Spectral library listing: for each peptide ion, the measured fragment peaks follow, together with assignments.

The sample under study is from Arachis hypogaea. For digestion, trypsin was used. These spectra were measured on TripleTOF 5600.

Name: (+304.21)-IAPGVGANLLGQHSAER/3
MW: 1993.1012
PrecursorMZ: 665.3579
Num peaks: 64
110.073 31 imm. H
143.101 14
145.103 13
155.083 20
163.108 12
175.120 29 y1
201.182 17
226.119 7 APG internal
226.157 11
254.154 10
288.119 8 SAE internal
305.208 18
311.168 12 PGVG internal
375.199 8 y3
382.212 12
390.293 8
390.309 9 a1
410.176 8 GQHS internal
418.294 96 b1
442.268 10
462.226 23 y4
462.249 9
489.326 73 b2
489.343 43
496.251 15 PGVGAN internal
582.261 7 y5-NH3
599.290 35 y5
610.255 9
634.355 8
634.377 10
643.400 43 b4
643.425 13
714.466 8
717.410 8
727.365 8
742.466 16 b5
742.491 9
767.357 13 y7-NH3
783.341 8
784.363 100 y7
784.393 27
785.377 19
799.466 7
799.479 10
799.494 31 b6
870.542 10 b7
880.429 8 y8-NH3
897.413 12
897.450 54 y8
897.483 26
907.423 8
907.464 7
984.547 13
984.569 24 b8
984.591 23
1010.538 11 y9
1011.520 9
1097.647 8
1097.660 9 b9
1124.570 13 y10
1124.606 8
1252.605 15
1252.657 8 y12
1505.784 12 y15
Confidence: firm, 99%

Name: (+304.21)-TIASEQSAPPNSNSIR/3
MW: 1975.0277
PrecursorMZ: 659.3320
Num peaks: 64
110.070 18
143.100 10
145.100 15
145.111 13
147.111 9
175.118 14 y1
189.088 13
198.085 18
199.069 10
201.179 18
212.102 18 PN internal
217.085 18
219.195 13
305.221 9
309.158 12
362.231 10
388.251 47
396.176 10
406.242 20
406.259 44 b1
413.189 10
451.316 12
485.200 10
489.273 10 y4
491.362 11
501.333 25 b2-H2O
510.232 12 PPNSN internal
519.342 78 b2
572.373 9 b3-H2O
576.299 15 y5
590.350 9
590.377 51 b3
590.407 13
673.320 13 y6-NH3
677.387 13
677.407 24 b4
682.348 10
690.319 12
690.348 34 y6
727.359 9
770.372 9 y7-NH3
770.400 11
778.451 15
787.369 32
787.397 38 y7
787.415 62
787.418 18
787.443 24
806.457 53 b5
824.447 14
850.425 10
867.419 12 y8-NH3
867.467 10
884.431 73
884.456 78
884.459 100 y8
884.483 72
884.510 10
934.531 12 b6
1003.529 16 b7-H2O
1003.569 10
1021.545 10 b7
1042.520 31 y10
1092.579 13 b8
Confidence: firm, 99%